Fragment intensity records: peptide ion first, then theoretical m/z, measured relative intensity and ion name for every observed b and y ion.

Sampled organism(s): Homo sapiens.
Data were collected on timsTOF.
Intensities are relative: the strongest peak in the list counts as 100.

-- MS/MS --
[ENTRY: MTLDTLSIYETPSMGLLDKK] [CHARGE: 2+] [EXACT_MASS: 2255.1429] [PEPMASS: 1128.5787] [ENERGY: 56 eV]
Mass & Abund & assignment \\
233.095 & 79 & b2 \\
346.180 & 9 & b3 \\
390.235 & 100 & y3 \\
461.206 & 32 & b4 \\
503.319 & 62 & y4 \\
562.254 & 60 & b5 \\
673.424 & 81 & y6 \\
675.338 & 9 & b6 \\
762.370 & 93 & b7 \\
804.465 & 81 & y7 \\
875.454 & 58 & b8 \\
891.497 & 36 & y8 \\
988.550 & 63 & y9 \\
1089.597 & 51 & y10 \\
1218.640 & 36 & y11 \\
1381.703 & 21 & y12 \\
1494.787 & 42 & y13 \\
1581.819 & 38 & y14 \\

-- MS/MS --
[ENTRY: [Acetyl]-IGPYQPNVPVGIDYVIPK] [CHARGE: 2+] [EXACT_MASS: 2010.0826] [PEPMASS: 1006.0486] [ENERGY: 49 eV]
Mass & Abund & assignment \\
244.166 & 72 & y2 \\
357.250 & 71 & y3 \\
456.318 & 85 & y4 \\
601.298 & 57 & b5 \\
619.381 & 100 & y5 \\
734.408 & 44 & y6 \\
812.394 & 65 & b7 \\
847.492 & 83 & y7 \\
904.514 & 8 & y8 \\
911.462 & 37 & b8 \\
1003.582 & 51 & y9 \\
1008.515 & 38 & b9 \\
1100.635 & 94 & y10 \\
1107.583 & 48 & b10 \\
1199.703 & 72 & y11 \\
1277.689 & 23 & b12 \\
1313.746 & 43 & y12 \\
1392.716 & 50 & b13 \\
1410.799 & 62 & y13 \\

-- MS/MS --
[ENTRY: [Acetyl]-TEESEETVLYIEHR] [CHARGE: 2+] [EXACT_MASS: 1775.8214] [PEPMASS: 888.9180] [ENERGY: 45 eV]
Mass & Abund & assignment \\
402.151 & 70 & b3 \\
441.220 & 33 & y3 \\
489.183 & 66 & b4 \\
554.305 & 40 & y4 \\
618.225 & 64 & b5 \\
717.368 & 52 & y5 \\
747.268 & 24 & b6 \\
830.452 & 68 & y6 \\
848.316 & 20 & b7 \\
929.520 & 31 & y7 \\
1030.568 & 17 & y8 \\
1060.468 & 17 & b9 \\
1159.611 & 30 & y9 \\
1288.653 & 100 & y10 \\
1375.685 & 25 & y11 \\